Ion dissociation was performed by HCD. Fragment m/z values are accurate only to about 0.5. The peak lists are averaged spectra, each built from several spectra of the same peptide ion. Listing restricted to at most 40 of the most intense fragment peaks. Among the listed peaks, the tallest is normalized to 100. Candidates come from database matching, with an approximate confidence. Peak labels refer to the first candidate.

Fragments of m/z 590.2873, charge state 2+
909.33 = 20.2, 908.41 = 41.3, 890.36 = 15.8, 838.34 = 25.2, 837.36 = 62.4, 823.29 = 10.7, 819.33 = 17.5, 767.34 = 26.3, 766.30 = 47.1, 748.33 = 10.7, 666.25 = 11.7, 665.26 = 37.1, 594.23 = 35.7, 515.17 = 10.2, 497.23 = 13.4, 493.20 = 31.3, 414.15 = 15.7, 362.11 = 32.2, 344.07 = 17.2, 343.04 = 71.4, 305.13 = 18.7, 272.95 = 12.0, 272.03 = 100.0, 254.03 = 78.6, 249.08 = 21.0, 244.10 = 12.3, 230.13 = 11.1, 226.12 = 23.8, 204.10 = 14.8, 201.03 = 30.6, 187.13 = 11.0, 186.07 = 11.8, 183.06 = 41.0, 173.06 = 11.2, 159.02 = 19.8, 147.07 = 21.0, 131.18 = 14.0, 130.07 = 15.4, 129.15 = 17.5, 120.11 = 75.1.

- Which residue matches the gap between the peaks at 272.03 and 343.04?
  The spacing of 71.01 matches alanine (A), whose residue mass is 71.04.

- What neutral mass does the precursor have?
  Multiplying (m/z − 1.00728) by 2 gives a neutral mass of 1178.560 Da.

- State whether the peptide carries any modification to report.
  Yes, the peptide is modified: acetylation on the N-terminus.

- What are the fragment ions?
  {"y1-H2O": 129.15, "y1": 147.07, "a2": 173.06, "b2-H2O": 183.06, "y2-H2O": 186.07, "b2": 201.03, "y2": 204.10, "a3": 244.10, "b3-H2O": 254.03, "b3": 272.03, "y3": 305.13, "b4": 343.04, "y4": 362.11, "b5": 414.15, "y5": 493.20, "b6-H2O": 497.23, "b6": 515.17, "y6": 594.23, "y7": 665.26, "y7 isotope": 666.25, "y8-H2O": 748.33, "y8": 766.30, "y8 isotope": 767.34, "y9-H2O": 819.33, "y9": 837.36, "y9 isotope": 838.34, "y10-H2O": 890.36, "y10": 908.41, "y10 isotope": 909.33}

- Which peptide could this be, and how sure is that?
  [+42.0106]-ASAAATATMGTGK
Confidence in the match: high, 99%

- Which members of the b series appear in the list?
  b2, b3, b4, b5 and b6.